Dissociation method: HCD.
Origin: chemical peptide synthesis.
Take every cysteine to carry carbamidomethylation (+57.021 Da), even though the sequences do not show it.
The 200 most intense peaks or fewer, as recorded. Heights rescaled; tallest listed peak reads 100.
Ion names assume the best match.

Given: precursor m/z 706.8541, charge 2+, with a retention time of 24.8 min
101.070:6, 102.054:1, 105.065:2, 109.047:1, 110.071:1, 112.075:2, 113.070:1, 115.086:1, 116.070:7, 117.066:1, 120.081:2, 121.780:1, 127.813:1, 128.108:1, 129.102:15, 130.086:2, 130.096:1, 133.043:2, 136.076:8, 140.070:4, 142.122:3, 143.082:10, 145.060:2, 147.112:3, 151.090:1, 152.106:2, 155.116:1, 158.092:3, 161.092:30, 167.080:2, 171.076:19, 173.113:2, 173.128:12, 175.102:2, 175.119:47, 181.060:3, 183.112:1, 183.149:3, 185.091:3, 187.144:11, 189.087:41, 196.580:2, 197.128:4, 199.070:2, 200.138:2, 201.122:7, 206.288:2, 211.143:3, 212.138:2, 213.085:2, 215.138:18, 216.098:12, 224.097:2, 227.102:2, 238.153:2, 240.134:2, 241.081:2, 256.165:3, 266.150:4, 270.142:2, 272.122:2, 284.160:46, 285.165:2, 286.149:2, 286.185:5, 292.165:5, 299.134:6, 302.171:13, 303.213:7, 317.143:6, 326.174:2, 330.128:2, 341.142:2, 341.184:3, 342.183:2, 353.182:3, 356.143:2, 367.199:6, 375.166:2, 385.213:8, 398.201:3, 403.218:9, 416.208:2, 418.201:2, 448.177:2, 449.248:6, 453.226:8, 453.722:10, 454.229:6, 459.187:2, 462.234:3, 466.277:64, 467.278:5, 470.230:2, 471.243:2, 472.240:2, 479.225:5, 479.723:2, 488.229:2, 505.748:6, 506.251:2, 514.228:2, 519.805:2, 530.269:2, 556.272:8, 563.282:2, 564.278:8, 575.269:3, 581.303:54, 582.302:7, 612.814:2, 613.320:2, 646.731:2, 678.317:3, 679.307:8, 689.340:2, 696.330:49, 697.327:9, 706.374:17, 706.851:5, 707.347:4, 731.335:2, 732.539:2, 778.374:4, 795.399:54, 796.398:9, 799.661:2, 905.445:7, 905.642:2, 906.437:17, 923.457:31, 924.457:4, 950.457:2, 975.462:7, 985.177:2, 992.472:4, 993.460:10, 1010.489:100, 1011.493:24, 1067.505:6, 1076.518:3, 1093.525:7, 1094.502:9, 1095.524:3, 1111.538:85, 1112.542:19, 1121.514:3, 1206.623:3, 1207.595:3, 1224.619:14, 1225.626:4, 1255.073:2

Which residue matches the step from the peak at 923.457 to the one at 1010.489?
The spacing comes out at 87.032. That corresponds to serine (S), residue mass 87.032.

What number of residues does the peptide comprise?
It contains 12 residues.

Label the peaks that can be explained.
{"101.070": "imm(Q)", "136.076": "imm(Y)", "158.092": "y1-NH3+", "161.092": "a2+", "171.076": "b2-H2O+", "173.128": "int. SL-CO", "175.119": "y1+", "183.112": "int. SL-H2O", "187.144": "int. LT-CO", "189.087": "b2+", "197.128": "int. LT-H2O", "201.122": "int. SL", "215.138": "int. LT", "216.098": "int. SQ", "284.160": "b3-H2O+", "285.165": "b3-H2O+ isotope", "286.185": "y2-NH3+", "292.165": "int. YK", "299.134": "int. TSQ-H2O", "302.171": "b3+", "303.213": "y2+", "317.143": "int. TSQ", "330.128": "int. VDD", "398.201": "y6++", "403.218": "b4+", "449.248": "y3-NH3+", "453.226": "y7-H2O++", "453.722": "y7-NH3++", "462.234": "y7++", "466.277": "y3+", "467.278": "y3+ isotope", "472.240": "b5-H2O+", "505.748": "y8++", "506.251": "y8++ isotope", "556.272": "y9++", "564.278": "y4-NH3+", "581.303": "y4+", "582.302": "y4+ isotope", "612.814": "y10++", "613.320": "y10++ isotope", "678.317": "y5-H2O+", "679.307": "y5-NH3+", "696.330": "y5+", "697.327": "y5+ isotope", "706.851": "precursor++", "707.347": "precursor++ isotope", "778.374": "y6-NH3+", "795.399": "y6+", "796.398": "y6+ isotope", "905.445": "y7-H2O+", "906.437": "y7-NH3+", "923.457": "y7+", "924.457": "y7+ isotope", "992.472": "y8-H2O+", "993.460": "y8-NH3+", "1010.489": "y8+", "1011.493": "y8+ isotope", "1093.525": "y9-H2O+", "1094.502": "y9-NH3+", "1111.538": "y9+", "1112.542": "y9+ isotope", "1207.595": "y10-NH3+", "1224.619": "y10+", "1225.626": "y10+ isotope"}

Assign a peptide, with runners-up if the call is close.
TSLTSQVDDYKR
Confidence in the match: 0.99

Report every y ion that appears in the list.
y1, y2, y3, y4, y5, y6, y7, y8, y9 and y10.

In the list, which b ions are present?
b2, b3 and b4.